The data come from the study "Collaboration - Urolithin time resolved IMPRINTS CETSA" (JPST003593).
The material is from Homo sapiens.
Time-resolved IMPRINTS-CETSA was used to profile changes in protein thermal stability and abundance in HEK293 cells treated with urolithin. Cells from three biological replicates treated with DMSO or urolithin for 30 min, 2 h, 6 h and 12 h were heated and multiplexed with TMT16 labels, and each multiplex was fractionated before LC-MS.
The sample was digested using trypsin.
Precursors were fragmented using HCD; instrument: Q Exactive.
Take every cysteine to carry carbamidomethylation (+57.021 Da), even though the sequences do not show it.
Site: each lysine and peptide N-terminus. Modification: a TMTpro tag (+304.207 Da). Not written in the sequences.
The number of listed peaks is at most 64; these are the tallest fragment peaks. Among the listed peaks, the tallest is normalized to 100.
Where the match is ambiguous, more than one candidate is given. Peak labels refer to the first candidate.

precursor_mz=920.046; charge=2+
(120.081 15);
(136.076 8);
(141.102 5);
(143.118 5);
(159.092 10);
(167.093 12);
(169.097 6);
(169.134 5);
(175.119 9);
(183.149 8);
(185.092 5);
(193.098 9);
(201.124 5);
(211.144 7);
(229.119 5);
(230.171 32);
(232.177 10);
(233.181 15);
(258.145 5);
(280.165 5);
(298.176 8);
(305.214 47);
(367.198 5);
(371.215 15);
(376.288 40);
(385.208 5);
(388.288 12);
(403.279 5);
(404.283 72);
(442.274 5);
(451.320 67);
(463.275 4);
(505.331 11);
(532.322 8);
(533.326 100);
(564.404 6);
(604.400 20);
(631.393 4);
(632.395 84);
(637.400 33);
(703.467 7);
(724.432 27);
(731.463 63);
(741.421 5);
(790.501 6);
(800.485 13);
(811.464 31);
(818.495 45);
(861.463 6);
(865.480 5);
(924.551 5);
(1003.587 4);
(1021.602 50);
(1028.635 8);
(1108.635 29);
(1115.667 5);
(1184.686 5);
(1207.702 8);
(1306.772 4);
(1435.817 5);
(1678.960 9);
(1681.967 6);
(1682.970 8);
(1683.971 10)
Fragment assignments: y1 at 451.320 | y2 at 637.400 | y3 at 724.432 | y4 at 811.464 | y5 at 924.551 | y6 at 1021.602 | y7 at 1108.635 | y8 at 1207.702 | y9 at 1306.772 | y10 at 1435.817 | b1 at 404.283 | b2 at 533.326 | b3 at 632.395 | b4 at 731.463 | b5 at 818.495 | b7 at 1028.635 | b8 at 1115.667 | y6-H2O at 1003.587 | b5-H2O at 800.485 | b9-H2O at 1184.686 | a1 at 376.288 | a2 at 505.331 | a3 at 604.400 | a4 at 703.467 | a5 at 790.501 | internal PL-CO at 183.149 | internal SP at 185.092 | internal LS at 201.124 | internal PL at 211.144 | internal EV at 229.119 | internal SPL-H2O at 280.165 | internal SPL at 298.176 | internal SPLS at 385.208 | immonium W at 159.092 | whole tag at 305.214
Assignment: VEVVSPLSSWK - 99%
Formula: C73[13C]14H141N15[15N]4O23; Theoretical neutral mass: 1838.0799 Da; Matched intensity: 77%; Cleavages seen: 10 of 10; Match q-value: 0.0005; From protein: GPI-anchor transamidase component PIGU (PIGU, Q9H490); Position in protein: 32-42; Species: Homo sapiens